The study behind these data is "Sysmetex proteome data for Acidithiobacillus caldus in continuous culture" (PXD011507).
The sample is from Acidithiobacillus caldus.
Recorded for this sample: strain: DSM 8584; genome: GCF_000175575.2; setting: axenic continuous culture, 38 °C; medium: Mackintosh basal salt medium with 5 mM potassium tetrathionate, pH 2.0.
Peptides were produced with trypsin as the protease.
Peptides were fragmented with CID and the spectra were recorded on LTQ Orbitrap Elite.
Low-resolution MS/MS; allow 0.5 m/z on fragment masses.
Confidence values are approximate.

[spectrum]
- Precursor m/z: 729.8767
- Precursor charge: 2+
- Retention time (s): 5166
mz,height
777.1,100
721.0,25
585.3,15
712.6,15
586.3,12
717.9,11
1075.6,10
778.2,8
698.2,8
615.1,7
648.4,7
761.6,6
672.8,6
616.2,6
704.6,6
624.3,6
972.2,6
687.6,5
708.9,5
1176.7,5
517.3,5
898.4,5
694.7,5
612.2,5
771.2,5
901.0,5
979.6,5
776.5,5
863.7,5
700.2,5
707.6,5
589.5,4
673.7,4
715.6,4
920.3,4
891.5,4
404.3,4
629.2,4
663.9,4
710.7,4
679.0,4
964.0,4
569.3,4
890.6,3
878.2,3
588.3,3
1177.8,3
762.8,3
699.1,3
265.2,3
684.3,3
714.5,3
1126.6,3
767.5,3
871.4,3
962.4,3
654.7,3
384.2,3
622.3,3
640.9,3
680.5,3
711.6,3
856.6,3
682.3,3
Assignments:
ion	m/z
precursor-H2O^2	721.0
y10	1075.6
y6	648.4
y11	1176.7
y5	517.3
y4	404.3
b6	569.3
y8	890.6
y11 iso1	1177.8
b3-H2O	265.2
b11	1126.6
b4	384.2
Leading candidate: NPATGQEIMIAASR
Estimated confidence: near certain
Monoisotopic mass: 1457.7297 Da | Precursor error: +6.3 ppm | Cleavages seen: 7 of 13 | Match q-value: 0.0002 | Protein's organism: Acidithiobacillus caldus | Precursor neutral mass: 1457.739 Da | Residues whose order the peaks leave open: N1-A3, G5-Q6, E7-I8, A12-R14